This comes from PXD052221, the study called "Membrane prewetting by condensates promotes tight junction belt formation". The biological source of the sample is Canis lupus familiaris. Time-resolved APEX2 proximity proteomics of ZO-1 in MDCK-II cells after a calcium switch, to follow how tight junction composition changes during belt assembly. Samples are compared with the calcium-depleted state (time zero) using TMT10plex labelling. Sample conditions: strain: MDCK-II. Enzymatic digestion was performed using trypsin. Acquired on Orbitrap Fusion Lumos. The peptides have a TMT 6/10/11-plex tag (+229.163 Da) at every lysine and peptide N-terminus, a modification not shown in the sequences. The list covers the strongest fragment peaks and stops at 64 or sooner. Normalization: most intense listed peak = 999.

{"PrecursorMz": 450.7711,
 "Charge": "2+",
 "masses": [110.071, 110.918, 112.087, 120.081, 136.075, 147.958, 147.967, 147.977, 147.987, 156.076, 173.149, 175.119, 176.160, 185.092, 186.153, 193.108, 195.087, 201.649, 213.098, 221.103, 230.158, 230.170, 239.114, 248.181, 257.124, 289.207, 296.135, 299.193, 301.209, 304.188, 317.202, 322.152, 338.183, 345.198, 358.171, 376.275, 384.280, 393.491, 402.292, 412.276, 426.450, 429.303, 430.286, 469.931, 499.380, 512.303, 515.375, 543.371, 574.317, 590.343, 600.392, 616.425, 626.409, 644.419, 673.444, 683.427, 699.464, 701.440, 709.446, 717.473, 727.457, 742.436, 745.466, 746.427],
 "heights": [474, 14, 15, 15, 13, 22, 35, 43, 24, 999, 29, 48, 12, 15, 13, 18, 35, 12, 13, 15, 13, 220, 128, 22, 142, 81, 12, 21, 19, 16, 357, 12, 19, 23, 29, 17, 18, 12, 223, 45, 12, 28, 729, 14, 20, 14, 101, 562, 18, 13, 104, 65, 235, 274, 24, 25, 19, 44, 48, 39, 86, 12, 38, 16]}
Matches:
1. SLLGPGQ	0.75
2. something unlisted	0.25
Observed mass: 899.528 Da
Peak identities: 430.286 is b2 | 543.371 is b3 | 317.202 is b1 | 402.292 is a2 | 230.170 is whole tag | 600.392 is b4 | 515.375 is a3 | 289.207 is a1 | 412.276 is b2-H2O | 358.171 is y4